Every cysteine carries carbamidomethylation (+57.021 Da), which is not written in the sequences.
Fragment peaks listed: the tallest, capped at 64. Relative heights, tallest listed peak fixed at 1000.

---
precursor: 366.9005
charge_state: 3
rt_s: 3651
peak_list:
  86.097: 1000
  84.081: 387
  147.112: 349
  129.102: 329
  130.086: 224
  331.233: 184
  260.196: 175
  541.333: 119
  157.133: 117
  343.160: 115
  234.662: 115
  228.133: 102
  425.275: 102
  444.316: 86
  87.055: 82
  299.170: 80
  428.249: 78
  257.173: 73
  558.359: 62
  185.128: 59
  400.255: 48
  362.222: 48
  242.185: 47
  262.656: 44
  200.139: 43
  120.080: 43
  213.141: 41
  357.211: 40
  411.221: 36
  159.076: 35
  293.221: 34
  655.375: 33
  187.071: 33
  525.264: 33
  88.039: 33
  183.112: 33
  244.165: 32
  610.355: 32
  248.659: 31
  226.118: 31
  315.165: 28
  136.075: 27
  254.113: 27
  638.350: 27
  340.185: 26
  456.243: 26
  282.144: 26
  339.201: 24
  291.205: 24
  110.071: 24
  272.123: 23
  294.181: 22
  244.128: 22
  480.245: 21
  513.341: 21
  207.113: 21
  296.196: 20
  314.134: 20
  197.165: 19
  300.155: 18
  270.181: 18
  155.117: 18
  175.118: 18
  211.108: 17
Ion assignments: {"y1": 147.112, "y2": 260.196, "y3": 331.233, "y4": 444.316, "y5": 558.359, "b2": 242.185, "b3": 357.211, "b4": 428.249, "b5": 541.333, "b6": 655.375, "y1-H2O": 129.102, "y1-NH3": 130.086, "b3-H2O": 339.201, "b3-NH3": 340.185, "b4-NH3": 411.221, "b5-NH3^2": 262.656, "b6-NH3": 638.350, "a4": 400.255, "a5": 513.341, "int AL-CO": 157.133, "int DA-CO": 159.076, "int AL": 185.128, "int DA": 187.071, "int LN-CO": 200.139, "int LN": 228.133, "int KD": 244.128, "int ALN": 299.170, "int DAL": 300.155, "int KDA": 315.165, "K-NH3 immonium": 84.081, "L/I immonium": 86.097, "N immonium": 87.055, "D immonium": 88.039}
ID: LKDALNLAIK
Confidence: confident
Modified residues: none
Molecular formula: C50H91N13O14
Calculated monoisotopic mass: 1097.6808 Da
Error: -1.1 ppm
Explained intensity: 78%
Bond coverage: 8 of 9
Species: Mytilus edulis
Neutral mass: 1097.680 Da
Residues whose order the peaks leave open: L1-K2

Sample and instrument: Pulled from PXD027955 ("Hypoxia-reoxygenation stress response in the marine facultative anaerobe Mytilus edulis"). Species of origin: Mytilus edulis. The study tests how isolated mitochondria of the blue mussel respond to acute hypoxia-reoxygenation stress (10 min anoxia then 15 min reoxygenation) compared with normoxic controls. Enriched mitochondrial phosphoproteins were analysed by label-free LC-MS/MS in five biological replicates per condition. Recorded for this sample: material: digestive gland mitochondria; extract: phosphoprotein enrichment; treatment: hypoxia-reoxygenation (10 min anoxia, 15 min reoxygenation). The enzyme used for digestion was trypsin. Spectra were acquired on Q Exactive.